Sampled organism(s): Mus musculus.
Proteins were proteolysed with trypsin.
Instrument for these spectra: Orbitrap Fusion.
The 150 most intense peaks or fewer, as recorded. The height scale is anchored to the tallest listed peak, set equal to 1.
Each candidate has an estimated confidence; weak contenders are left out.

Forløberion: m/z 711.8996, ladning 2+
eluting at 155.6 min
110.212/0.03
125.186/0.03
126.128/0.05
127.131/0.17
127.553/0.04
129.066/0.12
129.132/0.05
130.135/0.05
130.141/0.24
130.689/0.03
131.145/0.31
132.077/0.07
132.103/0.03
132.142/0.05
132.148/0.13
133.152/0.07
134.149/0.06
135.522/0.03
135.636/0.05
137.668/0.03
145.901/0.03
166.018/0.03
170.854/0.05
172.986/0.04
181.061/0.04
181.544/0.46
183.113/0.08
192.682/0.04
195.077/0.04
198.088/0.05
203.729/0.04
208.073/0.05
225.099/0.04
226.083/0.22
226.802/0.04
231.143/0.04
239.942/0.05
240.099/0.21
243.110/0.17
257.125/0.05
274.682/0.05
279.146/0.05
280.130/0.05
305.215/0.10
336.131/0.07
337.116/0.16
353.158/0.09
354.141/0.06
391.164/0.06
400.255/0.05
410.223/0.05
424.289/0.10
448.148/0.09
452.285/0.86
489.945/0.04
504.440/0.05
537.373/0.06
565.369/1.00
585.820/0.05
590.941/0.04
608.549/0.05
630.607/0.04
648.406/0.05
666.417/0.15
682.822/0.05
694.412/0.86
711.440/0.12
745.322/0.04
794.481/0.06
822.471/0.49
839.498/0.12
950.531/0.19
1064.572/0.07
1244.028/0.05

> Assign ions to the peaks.
452.29 b1+ +[TMTpro]-F, 565.37 b2+ +L, 694.41 b3+ +E, 822.47 b4+ +Q, 950.53 b5+ +Q, 1064.57 b6+ +N, 424.29 a1+, 537.37 a2+, 666.42 a3+, 794.48 a4+, 243.11 int QN, 257.13 int QQ, 305.22 cleaved tag, 126.13 reporter ion, 127.13 reporter ion, 129.13 reporter ion, 130.14 reporter ion, 130.14 reporter ion, 131.15 reporter ion, 132.14 reporter ion, 132.15 reporter ion, 133.15 reporter ion, 134.15 reporter ion

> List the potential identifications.
[TMTpro]-FLEQQNQVL (0.95)

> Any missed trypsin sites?
Missed sites: 0.

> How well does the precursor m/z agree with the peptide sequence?
A theoretical m/z of 711.8992 puts the error at +0.5 ppm.

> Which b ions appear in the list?
b1, b2, b3, b4, b5 and b6.

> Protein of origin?
Keratin, type II cytoskeletal 73 (Krt73, Q6NXH9), residues 151 to 159 (not unique: other genes encoding it, 8).